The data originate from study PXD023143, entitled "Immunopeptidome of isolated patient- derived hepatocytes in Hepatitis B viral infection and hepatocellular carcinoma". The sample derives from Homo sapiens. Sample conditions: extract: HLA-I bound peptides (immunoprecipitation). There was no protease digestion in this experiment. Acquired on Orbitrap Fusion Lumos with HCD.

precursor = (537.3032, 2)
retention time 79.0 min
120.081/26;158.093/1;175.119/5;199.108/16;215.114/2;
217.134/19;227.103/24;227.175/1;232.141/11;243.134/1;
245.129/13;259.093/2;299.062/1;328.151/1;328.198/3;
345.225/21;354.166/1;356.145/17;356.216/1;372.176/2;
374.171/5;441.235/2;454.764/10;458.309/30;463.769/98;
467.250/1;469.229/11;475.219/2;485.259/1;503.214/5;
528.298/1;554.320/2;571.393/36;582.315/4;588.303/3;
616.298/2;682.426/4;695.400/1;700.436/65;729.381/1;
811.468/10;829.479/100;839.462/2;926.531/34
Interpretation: FPEELIIGR
How sure: 0.99
PTMs: none; Chemical formula: C50H80N12O14; Mass error: +0.1 ppm; Intensity explained: 98%; Backbone bonds with an ion: 8 of 8; Source protein: All-trans-retinol dehydrogenase [NAD(+)] ADH4 (ADH4, P08319); Residues: 310-318; Taxon: Homo sapiens; Order not shown by the fragments: none
Assigned peaks: {"y7": 829.479, "y8^2": 463.769, "y6": 700.436, "y5": 571.393, "y8": 926.531, "y4": 458.309, "imm. F": 120.081, "int(PE)": 227.103, "y3": 345.225, "a2": 217.134, "int(PEE)": 356.145, "int(PE-CO)": 199.108, "b2": 245.129, "int(PEEL)": 469.229, "y2": 232.141, "y7-H2O": 811.468, "y8-H2O^2": 454.764, "b3": 374.171, "b4": 503.214, "y1": 175.119, "int(PEELI)": 582.315, "y6-H2O": 682.426, "a5": 588.303, "y3-NH3": 328.198, "int(EEL)": 372.176, "int(EE)": 259.093, "b5": 616.298, "a4": 475.219, "y2-NH3": 215.114, "b6": 729.381, "int(EEL-H2O)": 354.166, "int(EELI)": 485.259, "int(LI)": 227.175, "int(PEELII)": 695.400, "y1-NH3": 158.093, "int(EL)": 243.134, "precursor-H2O^2": 528.298, "int(ELI)": 356.216}